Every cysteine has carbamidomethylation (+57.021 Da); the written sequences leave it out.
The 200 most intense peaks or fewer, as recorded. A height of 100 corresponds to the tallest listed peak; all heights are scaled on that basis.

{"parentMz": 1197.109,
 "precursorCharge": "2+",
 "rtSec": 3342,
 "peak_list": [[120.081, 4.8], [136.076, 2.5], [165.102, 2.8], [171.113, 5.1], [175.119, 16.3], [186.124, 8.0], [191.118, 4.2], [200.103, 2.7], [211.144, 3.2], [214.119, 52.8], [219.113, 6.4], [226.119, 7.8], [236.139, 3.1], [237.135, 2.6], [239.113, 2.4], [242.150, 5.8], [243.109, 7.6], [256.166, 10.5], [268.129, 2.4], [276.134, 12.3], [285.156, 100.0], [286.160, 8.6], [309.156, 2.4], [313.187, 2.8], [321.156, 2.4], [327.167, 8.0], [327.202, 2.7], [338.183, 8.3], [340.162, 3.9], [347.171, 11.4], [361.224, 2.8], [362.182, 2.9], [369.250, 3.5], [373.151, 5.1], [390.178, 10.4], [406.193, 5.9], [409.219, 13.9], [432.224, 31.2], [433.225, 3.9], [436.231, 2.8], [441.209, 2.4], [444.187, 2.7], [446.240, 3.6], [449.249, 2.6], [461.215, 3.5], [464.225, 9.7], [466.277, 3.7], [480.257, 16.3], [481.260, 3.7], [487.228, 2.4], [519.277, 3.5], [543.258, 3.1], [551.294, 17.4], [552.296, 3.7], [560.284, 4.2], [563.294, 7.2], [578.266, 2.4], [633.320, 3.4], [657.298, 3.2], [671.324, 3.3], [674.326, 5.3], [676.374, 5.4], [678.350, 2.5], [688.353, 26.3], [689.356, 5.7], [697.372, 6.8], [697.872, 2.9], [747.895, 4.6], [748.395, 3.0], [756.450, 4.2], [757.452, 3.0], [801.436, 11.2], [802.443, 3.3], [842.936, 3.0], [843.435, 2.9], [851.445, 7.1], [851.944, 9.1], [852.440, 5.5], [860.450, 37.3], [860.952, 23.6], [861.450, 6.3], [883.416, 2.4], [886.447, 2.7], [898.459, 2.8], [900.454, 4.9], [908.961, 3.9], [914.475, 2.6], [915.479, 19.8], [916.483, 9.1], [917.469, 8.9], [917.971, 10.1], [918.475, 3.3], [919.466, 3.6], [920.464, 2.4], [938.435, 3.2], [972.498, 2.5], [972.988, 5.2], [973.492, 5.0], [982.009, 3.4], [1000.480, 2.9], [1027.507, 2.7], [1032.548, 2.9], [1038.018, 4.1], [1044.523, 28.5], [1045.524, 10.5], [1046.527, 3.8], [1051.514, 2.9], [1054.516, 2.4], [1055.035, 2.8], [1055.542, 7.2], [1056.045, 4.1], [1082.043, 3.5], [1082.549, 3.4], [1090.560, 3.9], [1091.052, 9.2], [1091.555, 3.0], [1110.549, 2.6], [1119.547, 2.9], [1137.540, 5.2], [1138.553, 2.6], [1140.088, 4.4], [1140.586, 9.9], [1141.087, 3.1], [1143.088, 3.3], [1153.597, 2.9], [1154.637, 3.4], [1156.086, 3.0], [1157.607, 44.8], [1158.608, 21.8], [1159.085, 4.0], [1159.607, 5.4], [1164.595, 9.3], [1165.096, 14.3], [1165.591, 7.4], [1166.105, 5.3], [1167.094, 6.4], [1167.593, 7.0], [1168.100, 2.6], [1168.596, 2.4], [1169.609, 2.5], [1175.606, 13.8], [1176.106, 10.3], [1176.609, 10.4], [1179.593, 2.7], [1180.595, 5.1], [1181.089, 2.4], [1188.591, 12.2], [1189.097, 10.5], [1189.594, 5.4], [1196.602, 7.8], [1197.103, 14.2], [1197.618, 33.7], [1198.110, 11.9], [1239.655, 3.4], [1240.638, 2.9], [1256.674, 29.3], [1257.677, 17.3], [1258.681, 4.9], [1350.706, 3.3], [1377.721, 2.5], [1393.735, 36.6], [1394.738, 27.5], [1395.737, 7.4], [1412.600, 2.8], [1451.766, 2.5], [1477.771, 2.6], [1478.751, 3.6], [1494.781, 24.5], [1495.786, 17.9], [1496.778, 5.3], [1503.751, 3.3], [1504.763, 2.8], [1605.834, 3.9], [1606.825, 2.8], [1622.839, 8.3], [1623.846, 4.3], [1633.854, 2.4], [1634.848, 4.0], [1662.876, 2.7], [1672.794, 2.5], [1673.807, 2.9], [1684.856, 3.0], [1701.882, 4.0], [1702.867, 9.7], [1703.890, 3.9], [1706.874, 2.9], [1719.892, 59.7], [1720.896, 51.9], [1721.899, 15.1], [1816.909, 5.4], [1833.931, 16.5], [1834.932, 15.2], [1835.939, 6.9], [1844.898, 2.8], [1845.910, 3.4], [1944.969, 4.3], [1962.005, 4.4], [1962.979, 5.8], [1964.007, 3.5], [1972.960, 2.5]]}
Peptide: (carb)-AVAFQNPQTHVIENLHAAAYR - secure, 99%
Mods: carbamylation on the N-terminus
Formula: C106H161N33O31
Share of listed intensity explained: 76%
Backbone bonds with an ion: 20 of 20
Taxon: Homo sapiens
Neutral mass: 2392.203 Da
Annotated peaks: 120.081 -> imm F, 136.076 -> imm Y, 171.113 -> VA internal, 175.119 -> y1, 186.124 -> a2, 191.118 -> AF-CO internal, 214.119 -> b2, 219.113 -> AF internal, 226.119 -> PQ internal, 237.135 -> HV internal, 239.113 -> TH internal, 243.109 -> QN internal, 276.134 -> FQ internal, 285.156 -> b3, 286.160 -> b3 13C, 309.156 -> PQT-H2O internal, 321.156 -> y2-NH3, 327.167 -> PQT internal, 338.183 -> y2, 340.162 -> QNP internal, 347.171 -> AFQ internal, 390.178 -> FQN internal, 409.219 -> y3, 432.224 -> b4, 433.225 -> b4 13C, 436.231 -> NLHA internal, 441.209 -> NPQT internal, 446.240 -> VAFQ internal, 461.215 -> AFQN internal, 464.225 -> PQTH internal, 480.257 -> y4, 481.260 -> y4 13C, 487.228 -> FQNP internal, 543.258 -> b5-NH3, 551.294 -> y5, 552.296 -> y5 13C, 560.284 -> b5, 563.294 -> PQTHV internal, 657.298 -> b6-NH3, 671.324 -> y6-NH3, 674.326 -> b6, 676.374 -> PQTHVI internal, 688.353 -> y6, 689.356 -> y6 13C, 697.372 -> y12(2+), 697.872 -> y12(2+) 13C, 747.895 -> y13(2+), 748.395 -> y13(2+) 13C, 801.436 -> y7, 802.443 -> y7 13C, 851.445 -> y15-H2O(2+), 851.944 -> y15-NH3(2+), 852.440 -> y15-NH3(2+) 13C, 860.450 -> y15(2+), 860.952 -> y15(2+) 13C, 861.450 -> y15(2+) 13C2, 898.459 -> y8-NH3, 908.961 -> y16-NH3(2+), 915.479 -> y8, 916.483 -> y8 13C, 917.469 -> y16(2+), 917.971 -> y16(2+) 13C, 918.475 -> y16(2+) 13C2, 972.498 -> y17-H2O(2+), 972.988 -> y17-NH3(2+), 973.492 -> y17-NH3(2+) 13C, 1000.480 -> b9, 1044.523 -> y9, 1045.524 -> y9 13C, 1046.527 -> y9 13C2, 1055.035 -> y18(2+), 1082.043 -> y19-NH3(2+), 1082.549 -> y19-NH3(2+) 13C, 1090.560 -> y19(2+), 1091.052 -> y19(2+) 13C, 1091.555 -> y19(2+) 13C2, 1137.540 -> b10, 1138.553 -> b10 13C, 1140.088 -> y20(2+), 1140.586 -> y10-NH3, 1157.607 -> y10, 1158.608 -> y10 13C, 1159.607 -> y10 13C2, 1188.591 -> parent-NH3(2+), 1189.097 -> parent-NH3(2+) 13C, 1189.594 -> parent-NH3(2+) 13C2, 1197.103 -> parent(2+), 1239.655 -> y11-NH3, 1256.674 -> y11, 1257.677 -> y11 13C, 1258.681 -> y11 13C2, 1393.735 -> y12, 1394.738 -> y12 13C, 1395.737 -> y12 13C2, 1478.751 -> b13, 1494.781 -> y13, 1495.786 -> y13 13C, 1496.778 -> y13 13C2, 1622.839 -> y14, 1623.846 -> y14 13C, 1701.882 -> y15-H2O, 1702.867 -> y15-NH3, 1719.892 -> y15, 1720.896 -> y15 13C, 1721.899 -> y15 13C2, 1816.909 -> y16-NH3, 1833.931 -> y16, 1834.932 -> y16 13C, 1835.939 -> y16 13C2, 1944.969 -> y17-NH3, 1962.005 -> y17

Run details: Source species: Homo sapiens. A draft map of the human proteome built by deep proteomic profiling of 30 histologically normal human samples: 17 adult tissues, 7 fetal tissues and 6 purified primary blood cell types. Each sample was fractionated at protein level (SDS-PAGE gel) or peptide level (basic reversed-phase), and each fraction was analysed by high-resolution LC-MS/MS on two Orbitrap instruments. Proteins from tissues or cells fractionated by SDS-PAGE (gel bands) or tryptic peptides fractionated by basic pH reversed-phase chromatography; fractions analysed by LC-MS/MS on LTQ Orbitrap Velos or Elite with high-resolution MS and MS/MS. Experimental condition: clinical group: histologically normal; time: adult; material: CD4+ T cells; extract: basic reversed-phase peptide fractionation; method: basic reversed-phase fractionation, LTQ Orbitrap Elite; fraction: 17. The proteins were cleaved with trypsin. For these spectra the fragmentation method was HCD.